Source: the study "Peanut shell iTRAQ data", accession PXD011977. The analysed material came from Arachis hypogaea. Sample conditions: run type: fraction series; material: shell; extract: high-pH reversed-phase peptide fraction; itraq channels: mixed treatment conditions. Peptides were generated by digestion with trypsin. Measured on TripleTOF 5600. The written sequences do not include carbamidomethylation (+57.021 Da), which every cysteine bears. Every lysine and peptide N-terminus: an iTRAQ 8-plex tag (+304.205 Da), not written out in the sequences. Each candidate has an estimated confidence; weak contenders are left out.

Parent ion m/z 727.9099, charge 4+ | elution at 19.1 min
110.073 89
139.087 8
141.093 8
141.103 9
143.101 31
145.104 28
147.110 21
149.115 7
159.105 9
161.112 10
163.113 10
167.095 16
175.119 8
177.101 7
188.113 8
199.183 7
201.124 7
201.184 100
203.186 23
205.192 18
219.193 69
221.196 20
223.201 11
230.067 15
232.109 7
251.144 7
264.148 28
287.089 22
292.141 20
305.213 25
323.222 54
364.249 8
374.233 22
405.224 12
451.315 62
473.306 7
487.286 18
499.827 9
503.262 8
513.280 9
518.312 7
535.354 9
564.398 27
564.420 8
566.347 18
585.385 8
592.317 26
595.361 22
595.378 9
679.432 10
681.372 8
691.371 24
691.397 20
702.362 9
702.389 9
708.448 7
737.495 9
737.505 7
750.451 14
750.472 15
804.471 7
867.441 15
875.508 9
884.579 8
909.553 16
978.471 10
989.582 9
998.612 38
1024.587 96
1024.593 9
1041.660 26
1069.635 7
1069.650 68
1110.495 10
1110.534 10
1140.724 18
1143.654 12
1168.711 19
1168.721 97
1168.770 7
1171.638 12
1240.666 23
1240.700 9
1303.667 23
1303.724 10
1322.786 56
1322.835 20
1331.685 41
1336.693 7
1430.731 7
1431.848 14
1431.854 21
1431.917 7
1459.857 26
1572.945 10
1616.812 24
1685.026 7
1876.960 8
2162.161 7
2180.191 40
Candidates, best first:
* KFNAVPGHILIDQGEDDK, probability 0.99
Modified residues: only the fixed ones; Chemical formula: C109[13C]21H210N33[15N]3O38; Monoisotopic mass: 2907.6222 Da; Precursor mass error: -4.0 ppm; Bonds covered: 13 of 17; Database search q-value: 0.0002
Annotated peaks:
ion	m/z
y1+	451.315
y2+	566.347
y3+	681.372
y5+	867.441
y7+	1110.534
y9+	1336.693
b1+	737.505
b2+	884.579
b3+	998.612
b4+	1069.650
b5+	1168.721
b7+	1322.786
b8+	1459.857
b8+++	487.286
b9+	1572.945
y6-NH3+	978.471
a4+	1041.660
a5+	1140.724
a8+	1431.854
int. PGH	292.141
int. PGHI	405.224
imm(H)	110.073
whole tag	305.213